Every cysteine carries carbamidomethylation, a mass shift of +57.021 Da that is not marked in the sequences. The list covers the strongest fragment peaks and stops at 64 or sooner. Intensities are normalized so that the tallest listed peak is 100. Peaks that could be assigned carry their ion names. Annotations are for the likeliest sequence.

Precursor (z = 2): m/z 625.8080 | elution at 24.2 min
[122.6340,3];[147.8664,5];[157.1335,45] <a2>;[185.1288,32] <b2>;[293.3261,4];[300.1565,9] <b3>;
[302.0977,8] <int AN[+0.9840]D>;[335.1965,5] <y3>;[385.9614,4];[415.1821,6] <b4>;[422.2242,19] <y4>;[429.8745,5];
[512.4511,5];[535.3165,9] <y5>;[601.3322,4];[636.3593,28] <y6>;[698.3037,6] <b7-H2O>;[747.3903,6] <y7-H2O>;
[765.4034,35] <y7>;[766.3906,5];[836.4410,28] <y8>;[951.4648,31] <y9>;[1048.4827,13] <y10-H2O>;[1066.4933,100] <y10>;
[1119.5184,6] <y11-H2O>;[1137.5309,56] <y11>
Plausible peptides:
* LAN[+0.9840]DAQ[+0.9840]TLSTSK, probability 0.99
Mods: deamidation on N3 and deamidation on Q6 | Formula: C51H87N13O23 | Monoisotopic mass: 1249.6038 Da | Cleavages seen: 9 of 11 | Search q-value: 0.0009 | Protein match: Uncharacterized protein (FEAC_06490, A0A0D8FW79) | Protein's organism: Ferrimicrobium acidiphilum | Neutral mass: 1249.601 Da

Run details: The sample was sourced from Ferrimicrobium acidiphilum DSM 19497. Recorded for this sample: strain: DSM 19497; material: cells. The enzyme used for digestion was trypsin. For these measurements the instrument was Orbitrap Fusion and fragmentation was done by HCD.